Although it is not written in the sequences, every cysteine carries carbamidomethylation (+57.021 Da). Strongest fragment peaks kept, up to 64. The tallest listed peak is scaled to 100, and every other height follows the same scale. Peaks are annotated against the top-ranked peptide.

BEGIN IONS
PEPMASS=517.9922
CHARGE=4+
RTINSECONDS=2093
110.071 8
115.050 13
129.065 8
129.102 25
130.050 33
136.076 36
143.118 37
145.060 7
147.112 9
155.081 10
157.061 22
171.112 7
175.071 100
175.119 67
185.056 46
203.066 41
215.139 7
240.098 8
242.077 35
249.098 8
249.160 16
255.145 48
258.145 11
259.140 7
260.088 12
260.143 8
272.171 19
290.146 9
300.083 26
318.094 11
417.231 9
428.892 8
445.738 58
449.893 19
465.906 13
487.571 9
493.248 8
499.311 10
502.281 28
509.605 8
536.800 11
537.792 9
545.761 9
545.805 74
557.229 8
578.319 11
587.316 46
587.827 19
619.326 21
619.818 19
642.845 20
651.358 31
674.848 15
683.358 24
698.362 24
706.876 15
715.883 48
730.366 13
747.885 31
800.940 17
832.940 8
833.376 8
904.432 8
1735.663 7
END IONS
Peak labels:
175.119 y1
290.146 y2
417.231 y6++
445.738 y7++
502.281 y8++
203.066 b2
318.094 b3
185.056 b2-H2O
300.083 b3-H2O
175.071 a2
242.077 int(DSG-H2O)
258.145 int(SGL)
260.088 int(DSG)
110.071 imm(H)
Match: DSDSGLEQM[+15.9949]SIGHHIRDR
Chance of being right: 99%
PTMs: oxidation on M9
Molecular formula: C82H133N29O32S
Monoisotopic mass: 2067.9392 Da
Backbone bonds with an ion: 7 of 17
Protein match: Myeloid leukemia factor 2 (MLF2, Q15773)
Residues whose order the peaks leave open: D1-S2, S4-S10, H13-R16

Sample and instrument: The sample was prepared from Homo sapiens. Sample details: clinical group: histologically normal; time: adult; material: frontal cortex; extract: basic reversed-phase peptide fractionation; method: basic reversed-phase fractionation, LTQ Orbitrap Elite; fraction: 21. The sample was digested using trypsin. Fragmentation technique: HCD.